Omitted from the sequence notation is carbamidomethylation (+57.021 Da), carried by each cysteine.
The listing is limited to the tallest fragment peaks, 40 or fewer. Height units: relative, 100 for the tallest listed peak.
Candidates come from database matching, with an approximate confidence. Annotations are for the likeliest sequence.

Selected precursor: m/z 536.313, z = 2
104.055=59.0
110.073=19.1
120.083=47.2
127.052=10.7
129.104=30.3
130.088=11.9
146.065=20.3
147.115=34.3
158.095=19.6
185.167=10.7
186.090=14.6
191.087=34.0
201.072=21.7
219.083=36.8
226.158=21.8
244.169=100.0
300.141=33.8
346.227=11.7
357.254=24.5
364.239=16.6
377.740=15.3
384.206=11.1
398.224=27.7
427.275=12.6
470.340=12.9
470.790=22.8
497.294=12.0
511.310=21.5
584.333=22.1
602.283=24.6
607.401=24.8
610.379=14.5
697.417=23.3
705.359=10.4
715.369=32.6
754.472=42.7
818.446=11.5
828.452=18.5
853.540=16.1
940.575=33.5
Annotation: 147.115 y1+ | 244.169 y2+ | 357.254 y3+ | 470.340 y4+ | 607.401 y5+ | 754.472 y6+ | 377.740 y6++ | 853.540 y7+ | 427.275 y7++ | 940.575 y8+ | 470.790 y8++ | 219.083 b2+ | 602.283 b5+ | 715.369 b6+ | 828.452 b7+ | 129.104 y1-H2O+ | 130.088 y1-NH3+ | 226.158 y2-H2O+ | 201.072 b2-H2O+ | 300.141 b3-H2O+ | 191.087 a2+ | 364.239 internal HIL | 384.206 internal VFH | 398.224 internal FHI | 497.294 internal VFHI | 511.310 internal FHIL | 104.055 imm M | 110.073 imm H | 120.083 imm F
Ranked matches:
- MSVFHILPK (0.99)
Modified residues: none | Share of listed intensity explained: 83% | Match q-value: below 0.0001 | Precursor neutral mass: 1070.611 Da | Order not shown by the fragments: none

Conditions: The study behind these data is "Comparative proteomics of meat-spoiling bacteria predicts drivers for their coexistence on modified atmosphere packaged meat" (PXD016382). Recorded for this sample: material: bacterial cells; medium: meat simulation medium; time: exponential growth phase. Protein digestion was performed with trypsin. Instrument = Q Exactive HF-X; fragmentation = HCD.